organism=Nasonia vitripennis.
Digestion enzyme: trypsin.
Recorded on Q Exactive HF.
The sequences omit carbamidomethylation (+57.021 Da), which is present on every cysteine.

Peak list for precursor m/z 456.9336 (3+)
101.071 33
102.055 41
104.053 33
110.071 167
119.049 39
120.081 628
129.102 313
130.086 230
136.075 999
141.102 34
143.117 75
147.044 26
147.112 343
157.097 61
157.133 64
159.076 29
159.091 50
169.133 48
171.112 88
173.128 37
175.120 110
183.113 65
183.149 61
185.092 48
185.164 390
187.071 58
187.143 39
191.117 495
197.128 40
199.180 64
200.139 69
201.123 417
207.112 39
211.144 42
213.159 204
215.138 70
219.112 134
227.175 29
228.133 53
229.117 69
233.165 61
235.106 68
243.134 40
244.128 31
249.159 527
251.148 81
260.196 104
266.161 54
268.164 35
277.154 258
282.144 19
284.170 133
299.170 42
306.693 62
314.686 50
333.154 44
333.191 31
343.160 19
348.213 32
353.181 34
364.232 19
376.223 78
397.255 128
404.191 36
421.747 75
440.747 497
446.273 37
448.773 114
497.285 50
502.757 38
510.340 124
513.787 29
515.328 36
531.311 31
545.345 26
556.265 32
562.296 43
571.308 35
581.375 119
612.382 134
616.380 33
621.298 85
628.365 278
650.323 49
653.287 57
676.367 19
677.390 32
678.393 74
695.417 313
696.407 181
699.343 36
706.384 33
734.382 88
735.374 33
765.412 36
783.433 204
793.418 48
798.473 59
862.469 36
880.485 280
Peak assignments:
147.112,y1 +K
260.196,y2 +I
397.255,y3 +H
510.340,y4 +L
696.407,y6 +GE
783.433,y7 +S
880.485,y8 +P
440.747,y8(2+)
497.285,y9(2+) +L
277.154,b2 +YL
376.223,b3 +V
129.102,y1-18
130.086,y1-17
678.393,y6-18
862.469,y8-18
249.159,a2
364.232,internal LHI
621.298,internal PSGELH
102.055,imm E
110.071,imm H
136.075,imm Y
Ranked matches:
#1 YLVLPSGELHIK: 0.99
Mods: none
Error: -1.7 ppm
Matched intensity: 42%
Bonds covered: 9 of 11
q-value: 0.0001
Measured neutral mass: 1367.779 Da
Order taken from the database: Y1-L2, G7-E8
Likely co-fragmented peptide: QGLAVIWK (2+), giving b3 299.170, y2 333.191, y3 446.273, y4 545.345, y5 616.380